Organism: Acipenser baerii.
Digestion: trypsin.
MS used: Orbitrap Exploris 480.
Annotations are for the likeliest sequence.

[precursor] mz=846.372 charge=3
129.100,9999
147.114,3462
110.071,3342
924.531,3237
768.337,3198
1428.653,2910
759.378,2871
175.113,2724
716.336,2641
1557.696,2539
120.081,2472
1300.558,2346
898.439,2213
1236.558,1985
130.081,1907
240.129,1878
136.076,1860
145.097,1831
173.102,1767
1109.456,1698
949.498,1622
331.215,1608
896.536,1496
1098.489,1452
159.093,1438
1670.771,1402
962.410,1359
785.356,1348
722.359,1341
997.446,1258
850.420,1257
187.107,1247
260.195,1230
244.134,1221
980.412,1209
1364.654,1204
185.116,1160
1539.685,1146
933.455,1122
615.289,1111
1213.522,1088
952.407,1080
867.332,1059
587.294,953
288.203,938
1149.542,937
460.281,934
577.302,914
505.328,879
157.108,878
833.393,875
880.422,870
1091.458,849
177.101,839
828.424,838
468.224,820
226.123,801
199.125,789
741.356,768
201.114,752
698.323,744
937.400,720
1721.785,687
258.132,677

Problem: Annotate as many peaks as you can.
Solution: H immonium 110.071, F immonium 120.081, a2 145.097, y1 147.114, y2 260.195, y4 460.281, b5 468.224, a6 587.294, b6 615.289, b7-H2O 698.323, b7 716.336, y6 722.359, y7-NH3 833.393, y7 850.420, b8 867.332, y8-CH4SO 933.455, b9-H2O 962.410, b9 980.412, y8 997.446, b10-H2O 1091.458, y9 1098.489, b10 1109.456, y10 1213.522, y11-CH4SO 1236.558, y11 1300.558, y12-CH4SO 1364.654, y12 1428.653, y13-H2O 1539.685, y13 1557.696, y14 1670.771

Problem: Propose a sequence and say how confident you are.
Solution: {"TATGHFTC[Trioxidation]LEKSDTM[Oxidation]QC[Methylthio]IEAIK": "high"}

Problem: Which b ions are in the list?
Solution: b5, b6, b7, b8, b9 and b10.

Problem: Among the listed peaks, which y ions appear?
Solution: y1, y2, y4, y6, y7, y8, y9, y10, y11, y12, y13 and y14.